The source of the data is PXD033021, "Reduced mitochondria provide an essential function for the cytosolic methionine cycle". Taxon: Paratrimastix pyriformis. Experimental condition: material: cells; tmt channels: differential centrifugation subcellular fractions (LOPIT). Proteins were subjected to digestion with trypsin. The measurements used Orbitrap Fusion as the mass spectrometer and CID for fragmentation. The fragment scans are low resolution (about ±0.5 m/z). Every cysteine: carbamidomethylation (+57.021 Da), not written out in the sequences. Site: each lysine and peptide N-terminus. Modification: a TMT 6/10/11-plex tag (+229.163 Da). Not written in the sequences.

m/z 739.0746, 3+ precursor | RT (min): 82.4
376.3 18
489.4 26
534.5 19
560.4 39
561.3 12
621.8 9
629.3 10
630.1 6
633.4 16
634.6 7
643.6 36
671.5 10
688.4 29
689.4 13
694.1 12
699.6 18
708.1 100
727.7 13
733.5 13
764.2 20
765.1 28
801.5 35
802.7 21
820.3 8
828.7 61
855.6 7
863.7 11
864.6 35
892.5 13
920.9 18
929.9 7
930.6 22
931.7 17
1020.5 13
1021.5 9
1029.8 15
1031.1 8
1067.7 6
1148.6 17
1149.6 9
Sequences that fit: {"QFQMQQQHELQALK": "99%"}
Modifications: only the fixed ones
Formula: C92[13C]8H161N25[15N]2O27S
Calculated mass: 2214.1985 Da
Precursor mass error: +1.6 ppm
Share of listed intensity explained: 68%
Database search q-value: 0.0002
Taxon: Paratrimastix pyriformis
Residues the ladder does not order: F2-Q3, M4-Q5
Peak labels: [(376.3, "y1"), (489.4, "y2"), (534.5, "y7^2+"), (560.4, "y3"), (561.3, "y3 iso1"), (633.4, "b3"), (643.6, "b8^2+"), (671.5, "y4-NH3"), (688.4, "y4"), (689.4, "y4 iso1"), (708.1, "b9^2+"), (801.5, "y5"), (802.7, "y5 iso1"), (828.7, "b11^2+"), (892.5, "b5"), (929.9, "y13^2+"), (930.6, "y6"), (1020.5, "b6"), (1021.5, "b6 iso1"), (1067.7, "y7"), (1148.6, "b7"), (1149.6, "b7 iso1")]